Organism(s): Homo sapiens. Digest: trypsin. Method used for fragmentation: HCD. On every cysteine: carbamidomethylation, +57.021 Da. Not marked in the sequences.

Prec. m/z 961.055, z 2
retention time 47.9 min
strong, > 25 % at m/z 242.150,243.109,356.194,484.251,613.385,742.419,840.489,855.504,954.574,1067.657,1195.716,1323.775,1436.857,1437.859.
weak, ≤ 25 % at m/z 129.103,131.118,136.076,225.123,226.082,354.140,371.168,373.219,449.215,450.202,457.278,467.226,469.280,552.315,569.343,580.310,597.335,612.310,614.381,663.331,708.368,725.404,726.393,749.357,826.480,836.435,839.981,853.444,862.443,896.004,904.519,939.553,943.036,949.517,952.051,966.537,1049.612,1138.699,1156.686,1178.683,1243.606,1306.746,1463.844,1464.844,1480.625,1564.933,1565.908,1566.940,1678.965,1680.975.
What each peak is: y4 (457.278), y5 (613.385), y6 (742.419), y7 (855.504), y8 (954.574), y9 (1067.657), y10 (1138.699), y11 (1195.716), y12 (1323.775), y13 (1436.857), y14 (1564.933), y15 (1678.965), y15^2+ (839.981), b2 (242.150), b3 (356.194), b4 (484.251), b5 (597.335), b6 (725.404), b8 (853.444), b9 (966.537), b11 (1178.683), b13 (1463.844), y1-18 (129.103), y8-17^2+ (469.280), y12-17 (1306.746), b2-17 (225.123), b4-17 (467.226), b5-17 (580.310), b6-17 (708.368), b8-17 (836.435), b9-17 (949.517), a5 (569.343), precursor-17^2+ (952.051), internal-QN (243.109), internal-QNQ (371.168), y15^2+ iso1 (840.489), y13 iso1 (1437.859), b13 iso1 (1464.844)
Ranked matches:
1) LQNQLQGAIVIERPNVK with an M+1 precursor | high
Modifications: none
Chemical formula: C84H146N26O25
Share of listed intensity explained: 83%
Bonds covered: 12 of 16
Organism: Homo sapiens
Measured neutral mass: 1920.095 Da (M+1 peak)
Order taken from the database: L1-Q2, P14-K17